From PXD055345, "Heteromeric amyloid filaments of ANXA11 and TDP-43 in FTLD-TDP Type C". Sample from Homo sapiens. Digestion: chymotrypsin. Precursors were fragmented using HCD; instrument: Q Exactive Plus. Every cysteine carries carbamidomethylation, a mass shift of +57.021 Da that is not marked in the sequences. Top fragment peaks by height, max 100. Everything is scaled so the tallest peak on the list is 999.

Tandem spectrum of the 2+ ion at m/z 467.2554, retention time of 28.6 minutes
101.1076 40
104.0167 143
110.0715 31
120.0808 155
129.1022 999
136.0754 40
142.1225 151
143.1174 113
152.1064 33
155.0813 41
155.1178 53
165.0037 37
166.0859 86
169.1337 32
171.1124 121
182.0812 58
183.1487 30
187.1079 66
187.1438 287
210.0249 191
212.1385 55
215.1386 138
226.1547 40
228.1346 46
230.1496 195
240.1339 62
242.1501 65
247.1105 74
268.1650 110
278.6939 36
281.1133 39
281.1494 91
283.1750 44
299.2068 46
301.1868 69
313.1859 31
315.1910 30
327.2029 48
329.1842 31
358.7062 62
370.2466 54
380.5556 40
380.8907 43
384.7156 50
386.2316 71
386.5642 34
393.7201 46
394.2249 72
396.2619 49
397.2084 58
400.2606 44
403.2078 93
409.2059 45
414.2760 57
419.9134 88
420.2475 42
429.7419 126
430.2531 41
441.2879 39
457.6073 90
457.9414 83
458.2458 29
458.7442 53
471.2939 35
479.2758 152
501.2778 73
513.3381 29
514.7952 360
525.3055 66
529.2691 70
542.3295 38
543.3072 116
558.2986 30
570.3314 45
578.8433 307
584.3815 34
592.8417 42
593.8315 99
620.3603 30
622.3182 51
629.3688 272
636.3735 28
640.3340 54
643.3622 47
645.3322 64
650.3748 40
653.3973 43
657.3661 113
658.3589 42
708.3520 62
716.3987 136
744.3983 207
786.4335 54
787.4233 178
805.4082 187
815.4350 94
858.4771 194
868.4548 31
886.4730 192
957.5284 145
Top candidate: KPGLEKDF, 0.90
Modifications: none; Molecular formula: C43H68N10O13; Precursor mass error: -0.5 ppm; Matched intensity: 13%; Bond coverage: 7 of 7; Precursor neutral mass: 932.496 Da
Peak identities: {"101.1076": "a1", "120.0808": "imm(F)", "166.0859": "y1", "226.1547": "b2", "281.1133": "y2", "283.1750": "b3", "327.2029": "b6^2+", "384.7156": "b7^2+", "396.2619": "b4", "403.2078": "y7^2+", "409.2059": "y3", "458.2458": "parent-H2O^2+", "458.7442": "parent-NH3^2+", "525.3055": "b5", "636.3735": "b6-NH3", "653.3973": "b6", "708.3520": "y6", "805.4082": "y7"}